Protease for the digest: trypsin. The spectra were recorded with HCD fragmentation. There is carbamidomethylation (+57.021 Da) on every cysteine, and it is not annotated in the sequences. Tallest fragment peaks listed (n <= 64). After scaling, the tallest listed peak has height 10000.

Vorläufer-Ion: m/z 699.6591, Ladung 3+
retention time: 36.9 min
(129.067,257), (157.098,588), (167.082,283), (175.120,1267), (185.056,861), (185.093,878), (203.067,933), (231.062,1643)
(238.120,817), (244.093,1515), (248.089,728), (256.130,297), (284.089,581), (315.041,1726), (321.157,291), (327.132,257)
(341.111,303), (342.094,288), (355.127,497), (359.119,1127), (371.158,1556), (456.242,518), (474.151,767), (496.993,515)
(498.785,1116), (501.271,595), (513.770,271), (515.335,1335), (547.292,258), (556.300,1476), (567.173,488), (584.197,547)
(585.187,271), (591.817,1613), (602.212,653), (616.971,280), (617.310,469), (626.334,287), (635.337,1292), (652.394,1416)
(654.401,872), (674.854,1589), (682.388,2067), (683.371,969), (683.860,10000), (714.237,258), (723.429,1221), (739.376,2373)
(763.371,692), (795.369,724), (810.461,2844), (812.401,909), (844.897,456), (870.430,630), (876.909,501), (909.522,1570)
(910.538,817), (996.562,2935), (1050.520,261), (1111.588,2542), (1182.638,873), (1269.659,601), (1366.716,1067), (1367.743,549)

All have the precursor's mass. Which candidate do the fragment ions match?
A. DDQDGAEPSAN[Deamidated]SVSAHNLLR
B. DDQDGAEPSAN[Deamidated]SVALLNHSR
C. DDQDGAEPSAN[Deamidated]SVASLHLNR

A, which is DDQDGAEPSAN[Deamidated]SVSAHNLLR.

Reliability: almost certain
Fragment annotation: 129.067 int. GA, 157.098 int. PS-CO, 167.082 int. PS-H2O, 175.120 y1+, 185.093 int. PS, 203.067 a2+, 231.062 b2+, 238.120 int. PSA-H2O, 244.093 int. DQ, 256.130 int. PSA, 341.111 b3-H2O+, 342.094 b3-NH3+, 359.119 b3+, 371.158 int. PSAN[Deamidated], 474.151 b4+, 498.785 y9++, 515.335 y4+, 547.292 y10-H2O++, 556.300 y10++, 584.197 b6-H2O+, 585.187 b6-NH3+, 591.817 y11++, 602.212 b6+, 626.334 y12-H2O++, 635.337 y12++, 652.394 y5+, 674.854 y13-H2O++, 683.860 y13++, 723.429 y6+, 739.376 y14-H2O++, 810.461 y7+, 812.401 y16++, 909.522 y8+, 996.562 y9+, 1111.588 y10+, 1182.638 y11+, 1269.659 y12+, 1366.716 y13+